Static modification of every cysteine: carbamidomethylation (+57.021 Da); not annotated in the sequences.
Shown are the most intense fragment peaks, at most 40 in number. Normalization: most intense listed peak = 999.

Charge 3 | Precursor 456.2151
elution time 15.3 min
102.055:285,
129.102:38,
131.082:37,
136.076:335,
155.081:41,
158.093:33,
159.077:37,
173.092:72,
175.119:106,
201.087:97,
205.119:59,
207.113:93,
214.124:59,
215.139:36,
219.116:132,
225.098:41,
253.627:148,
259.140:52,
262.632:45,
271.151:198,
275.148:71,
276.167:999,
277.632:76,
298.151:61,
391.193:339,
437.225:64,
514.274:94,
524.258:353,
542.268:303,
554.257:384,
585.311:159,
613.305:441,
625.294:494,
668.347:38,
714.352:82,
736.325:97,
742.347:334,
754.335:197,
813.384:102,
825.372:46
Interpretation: RNPSSAEAYN[Deamidated]TR, 0.99
Mods: deamidation on N10
Elemental formula: C55H87N19O22
Share of listed intensity explained: 91%
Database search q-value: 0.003
Order not fixed by the main ion series: R1-N2, P3-S5
Interpreted peaks:
m/z 276.17: y2+
m/z 625.29: y5+
m/z 613.31: b6+
m/z 554.26: y4+
m/z 524.26: b5-H2O+
m/z 391.19: y3+
m/z 136.08: imm(Y)
m/z 742.35: b7+
m/z 542.27: b5+
m/z 102.06: imm(E)
m/z 271.15: b2+
m/z 754.34: y6+
m/z 585.31: a6+
m/z 219.12: b4-H2O++
m/z 175.12: y1+
m/z 813.38: b8+
m/z 736.33: y6-H2O+
m/z 201.09: internal AE
m/z 514.27: a5+
m/z 714.35: a7+
m/z 277.63: y4++
m/z 173.09: internal AE-CO
m/z 437.23: b4-H2O+
m/z 298.15: b6-H2O++
m/z 259.14: y2-NH3+
m/z 825.37: y7+
m/z 262.63: b5-H2O++
m/z 159.08: internal SA
m/z 131.08: internal SA-CO
m/z 158.09: y1-NH3+

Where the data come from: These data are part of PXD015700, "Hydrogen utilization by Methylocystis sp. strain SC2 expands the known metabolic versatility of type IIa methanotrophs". Taxonomy: Methylocystis hydrogenophila. Sample conditions: strain: SC2; material: cells. Digestion was done with trypsin. Instrument of acquisition: Q Exactive.